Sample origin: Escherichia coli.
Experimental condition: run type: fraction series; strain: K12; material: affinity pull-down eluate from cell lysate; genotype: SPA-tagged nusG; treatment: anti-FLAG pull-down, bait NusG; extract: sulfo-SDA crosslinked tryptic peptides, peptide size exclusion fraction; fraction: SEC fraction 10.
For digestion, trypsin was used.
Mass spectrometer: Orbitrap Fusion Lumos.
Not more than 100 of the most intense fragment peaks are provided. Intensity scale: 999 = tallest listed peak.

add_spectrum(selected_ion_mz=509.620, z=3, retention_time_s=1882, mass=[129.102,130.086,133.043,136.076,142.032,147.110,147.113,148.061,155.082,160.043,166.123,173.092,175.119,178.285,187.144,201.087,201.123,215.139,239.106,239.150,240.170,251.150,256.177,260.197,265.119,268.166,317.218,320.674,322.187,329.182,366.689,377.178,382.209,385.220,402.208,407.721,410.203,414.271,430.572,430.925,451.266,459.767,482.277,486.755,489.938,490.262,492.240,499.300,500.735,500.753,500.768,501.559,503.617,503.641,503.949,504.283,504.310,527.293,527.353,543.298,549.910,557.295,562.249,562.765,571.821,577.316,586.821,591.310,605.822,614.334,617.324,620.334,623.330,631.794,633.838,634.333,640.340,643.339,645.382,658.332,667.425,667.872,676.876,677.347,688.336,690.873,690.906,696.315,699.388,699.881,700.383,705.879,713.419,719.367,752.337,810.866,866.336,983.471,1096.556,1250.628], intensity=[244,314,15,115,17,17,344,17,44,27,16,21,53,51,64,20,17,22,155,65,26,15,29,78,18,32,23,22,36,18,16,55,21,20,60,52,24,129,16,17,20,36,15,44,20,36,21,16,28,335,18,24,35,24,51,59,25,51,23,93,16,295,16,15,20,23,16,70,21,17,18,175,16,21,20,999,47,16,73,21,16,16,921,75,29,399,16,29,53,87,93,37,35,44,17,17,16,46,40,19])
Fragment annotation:
| m/z | ion |
|---|---|
| 147.113 | y1 |
| 260.197 | y2 |
| 317.218 | y3 |
| 414.271 | y4 |
| 527.353 | y5 |
| 713.419 | y7 |
| 571.821 | y11²⁺ |
| 256.177 | b2 |
| 385.220 | b3 |
| 527.293 | b5 |
| 658.332 | b6 |
| 407.721 | b7²⁺ |
| 500.753 | b9²⁺ |
| 557.295 | b10²⁺ |
| 605.822 | b11²⁺ |
| 634.333 | b12²⁺ |
| 690.873 | b13²⁺ |
| 129.102 | y1-H2O |
| 130.086 | y1-NH3 |
| 705.879 | y13-NH3²⁺ |
| 239.150 | b2-NH3 |
| 983.471 | b9-NH3 |
| 492.240 | b9-NH3²⁺ |
| 1096.556 | b10-NH3 |
| 1250.628 | b12-NH3 |
| 499.300 | a5 |
| 503.617 | precursor-H2O³⁺ |
| 503.949 | precursor-NH3³⁺ |
| 155.082 | internal PG |
| 173.092 | internal EA-CO |
| 201.087 | internal EA |
| 268.166 | internal IPG |
| 504.283 | precursor-NH3³⁺+i |
First choice: VREAAMRGEIPGLK
Match probability: 0.99
Calculated mass: 1525.8399 Da
Backbone bonds with an ion: 10 of 13
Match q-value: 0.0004
Species: Escherichia coli
Order not shown by the fragments: V1-R2, G8-E9